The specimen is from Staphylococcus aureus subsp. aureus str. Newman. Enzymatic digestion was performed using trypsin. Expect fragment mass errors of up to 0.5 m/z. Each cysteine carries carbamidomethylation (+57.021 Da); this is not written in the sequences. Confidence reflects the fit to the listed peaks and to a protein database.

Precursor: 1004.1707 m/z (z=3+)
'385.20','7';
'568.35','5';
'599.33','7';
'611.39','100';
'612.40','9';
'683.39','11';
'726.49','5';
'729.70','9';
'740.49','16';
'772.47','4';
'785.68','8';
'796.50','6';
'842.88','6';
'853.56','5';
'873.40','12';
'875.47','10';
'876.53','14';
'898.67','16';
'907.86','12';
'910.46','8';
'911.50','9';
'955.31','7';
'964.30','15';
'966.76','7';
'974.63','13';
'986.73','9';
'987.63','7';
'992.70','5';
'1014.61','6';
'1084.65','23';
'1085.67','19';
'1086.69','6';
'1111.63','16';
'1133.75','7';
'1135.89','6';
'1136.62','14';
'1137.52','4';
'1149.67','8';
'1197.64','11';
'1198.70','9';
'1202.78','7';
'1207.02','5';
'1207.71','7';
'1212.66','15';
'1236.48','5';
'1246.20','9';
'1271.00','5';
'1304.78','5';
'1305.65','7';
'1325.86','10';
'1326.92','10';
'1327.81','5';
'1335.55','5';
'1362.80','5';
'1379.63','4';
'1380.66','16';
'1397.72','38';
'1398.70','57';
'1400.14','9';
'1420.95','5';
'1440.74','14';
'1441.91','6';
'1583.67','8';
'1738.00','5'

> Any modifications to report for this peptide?
No, there is none to report.

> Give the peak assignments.
729.70,b13^2
740.49,y6
842.88,b15^2
853.56,y7
898.67,b16-18^2
907.86,b16^2
910.46,y8
964.30,b17^2
1014.61,b9
1084.65,y10
1197.64,y11 or b11-17
1271.00,y23^2
1335.55,y24^2
1400.14,y25^2

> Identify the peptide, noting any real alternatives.
IVEEKDATQAEKDINEISSGIFAFNNK, probability 99%

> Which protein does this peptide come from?
Bifunctional protein GlmU (glmU, Q99WA4), residues 152 to 178.